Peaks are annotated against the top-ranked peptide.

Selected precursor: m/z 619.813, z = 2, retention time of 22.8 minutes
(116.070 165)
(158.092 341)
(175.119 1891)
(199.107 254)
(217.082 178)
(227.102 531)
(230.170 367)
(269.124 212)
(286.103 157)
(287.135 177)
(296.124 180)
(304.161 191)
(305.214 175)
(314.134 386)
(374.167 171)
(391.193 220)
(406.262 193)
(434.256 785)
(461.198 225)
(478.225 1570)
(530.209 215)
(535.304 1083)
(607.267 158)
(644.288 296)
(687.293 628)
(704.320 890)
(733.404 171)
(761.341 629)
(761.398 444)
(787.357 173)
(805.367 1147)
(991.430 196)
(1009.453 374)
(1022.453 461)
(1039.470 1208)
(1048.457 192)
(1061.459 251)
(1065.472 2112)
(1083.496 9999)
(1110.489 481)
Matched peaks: 175.119 y1 +R, 304.161 y2 +E, 391.193 y3 +S, 478.225 y4 +S, 607.267 y5 +E, 704.320 y6 +P, 805.367 y7 +T, 434.256 b1 +[TMTpro]-E, 535.304 b2 +T, 761.398 b4 +PE, 158.092 y1-NH3, 287.135 y2-NH3, 374.167 y3-NH3, 461.198 y4-NH3, 687.293 y6-NH3, 787.357 y7-H2O, 406.262 a1, 733.404 a4, 296.124 int. PES-H2O, 314.134 int. PES, 530.209 int. PESSE, 305.214 whole tag
Hits:
1. [TMTpro]-ETPESSER	confident
Theoretical neutral mass: 1237.6111 Da
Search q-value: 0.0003
Protein match: Protein ELYS (Ahctf1, Q8CJF7)
Neutral mass: 1237.611 Da

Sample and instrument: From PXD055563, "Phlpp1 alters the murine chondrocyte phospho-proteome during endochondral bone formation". Source organism: Mus musculus. Experimental condition: material: chondrocytes; extract: total protein (unenriched); fraction: 03. Enzymatic digestion was performed using trypsin. Acquisition instrument: Orbitrap Fusion Lumos.